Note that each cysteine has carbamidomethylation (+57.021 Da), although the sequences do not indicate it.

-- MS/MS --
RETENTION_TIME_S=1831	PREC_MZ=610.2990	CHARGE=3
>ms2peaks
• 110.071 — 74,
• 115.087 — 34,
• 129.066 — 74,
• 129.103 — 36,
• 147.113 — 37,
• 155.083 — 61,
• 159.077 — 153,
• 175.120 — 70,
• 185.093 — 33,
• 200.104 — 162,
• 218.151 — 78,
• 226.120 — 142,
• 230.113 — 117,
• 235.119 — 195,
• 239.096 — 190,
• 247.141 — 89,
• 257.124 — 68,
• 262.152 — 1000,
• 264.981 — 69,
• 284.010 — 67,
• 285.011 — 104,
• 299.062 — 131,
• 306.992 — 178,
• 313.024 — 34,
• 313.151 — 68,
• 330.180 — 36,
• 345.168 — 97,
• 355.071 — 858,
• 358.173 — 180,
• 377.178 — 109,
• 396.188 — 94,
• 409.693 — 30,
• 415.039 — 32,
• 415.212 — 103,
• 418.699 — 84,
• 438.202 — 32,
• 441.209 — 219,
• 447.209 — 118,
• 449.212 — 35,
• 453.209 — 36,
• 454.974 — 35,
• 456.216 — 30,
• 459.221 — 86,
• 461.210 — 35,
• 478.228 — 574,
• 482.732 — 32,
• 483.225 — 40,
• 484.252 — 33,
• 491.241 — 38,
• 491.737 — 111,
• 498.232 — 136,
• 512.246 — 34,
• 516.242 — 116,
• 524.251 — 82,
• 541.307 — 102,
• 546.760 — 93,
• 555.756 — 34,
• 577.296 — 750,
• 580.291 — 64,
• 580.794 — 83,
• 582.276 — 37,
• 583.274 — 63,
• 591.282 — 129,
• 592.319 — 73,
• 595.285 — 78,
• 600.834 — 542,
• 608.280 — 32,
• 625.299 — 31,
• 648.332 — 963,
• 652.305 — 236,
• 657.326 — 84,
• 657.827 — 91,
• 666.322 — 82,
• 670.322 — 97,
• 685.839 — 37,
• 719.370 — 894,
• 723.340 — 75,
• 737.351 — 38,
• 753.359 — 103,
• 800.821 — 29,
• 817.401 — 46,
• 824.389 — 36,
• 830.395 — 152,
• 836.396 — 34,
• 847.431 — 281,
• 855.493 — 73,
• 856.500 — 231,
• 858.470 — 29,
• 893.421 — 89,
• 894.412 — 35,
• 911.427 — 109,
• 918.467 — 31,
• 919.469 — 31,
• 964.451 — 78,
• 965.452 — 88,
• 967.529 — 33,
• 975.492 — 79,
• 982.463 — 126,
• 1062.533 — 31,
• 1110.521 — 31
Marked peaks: internal GA 129.07, internal GP 155.08, b2 159.08, y1 175.12, internal PS 185.09, internal AQ 200.10, b3 230.11, internal GAQ 257.12, y2 262.15, internal TGPG 313.15, a4 330.18, b4 358.17, y3 377.18, internal PGPSG 396.19, y8-18^2+ 415.21, b5-18 441.21, b5 459.22, y4 478.23, b6-18 498.23, internal PSGAQA 512.25, b6 516.24, y5 577.30, y12^2+ 580.29, y12^2+ isotope 580.79, b7-18 595.29, y6 648.33, b8-18 652.31, y14^2+ 657.33, y14^2+ isotope 657.83, b8 670.32, y15^2+ 685.84, y7 719.37, y8-17 830.40, b10-18 836.40, y8 847.43, b11-18 893.42, b11 911.43, y9 918.47, y9 isotope 919.47, b12-18 964.45, b12-18 isotope 965.45, y10 975.49, b12 982.46, b13 1110.52
Matches:
1. TGAQTGPGPSGAQAAVTDSR (firm)
PTMs: none
Molecular formula: C73H121N25O30
Mass error: +2.2 ppm
Explained intensity: 61%
Backbone bonds with an ion: 16 of 19
Protein: Protocadherin alpha-C2 (PCDHAC2, Q9Y5I4)

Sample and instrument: Sample organism: Homo sapiens. How were the ions fragmented? By HCD.